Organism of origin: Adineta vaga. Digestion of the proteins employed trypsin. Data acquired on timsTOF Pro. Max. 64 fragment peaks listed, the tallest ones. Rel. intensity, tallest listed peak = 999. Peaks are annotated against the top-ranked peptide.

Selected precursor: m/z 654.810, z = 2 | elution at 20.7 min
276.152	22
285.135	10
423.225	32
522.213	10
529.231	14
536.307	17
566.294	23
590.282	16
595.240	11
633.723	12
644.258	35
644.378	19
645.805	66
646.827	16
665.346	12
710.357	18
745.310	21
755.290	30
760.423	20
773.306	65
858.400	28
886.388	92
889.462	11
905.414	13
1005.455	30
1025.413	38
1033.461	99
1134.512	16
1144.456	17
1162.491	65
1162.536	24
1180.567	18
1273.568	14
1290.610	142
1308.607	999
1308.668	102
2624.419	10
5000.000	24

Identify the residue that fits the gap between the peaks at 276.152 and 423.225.
Spacing 147.073 -> phenylalanine (F), residue mass 147.068.

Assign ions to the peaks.
ion	m/z
y2+	276.15
y3+	423.23
y4+	536.31
y5+	665.35
y9++	590.28
b4+	529.23
b5+	644.26
b6+	773.31
b7+	886.39
b8+	1033.46
b9+	1162.49
y9-NH3+	1162.54
b6-H2O+	755.29
a6+	745.31
a8+	1005.46
prec-H2O++	645.81
prec+	1308.61

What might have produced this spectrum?
EQDRDELFEK
Estimated probability: 0.99
Not ruled out: n/a

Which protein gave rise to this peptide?
Dynamin-like GTPase OPA1, mitochondrial (EDS130_LOCUS10374, A0A813S331, Adineta ricciae), residues 519 to 528; the same sequence is also encoded elsewhere (other genes: 19).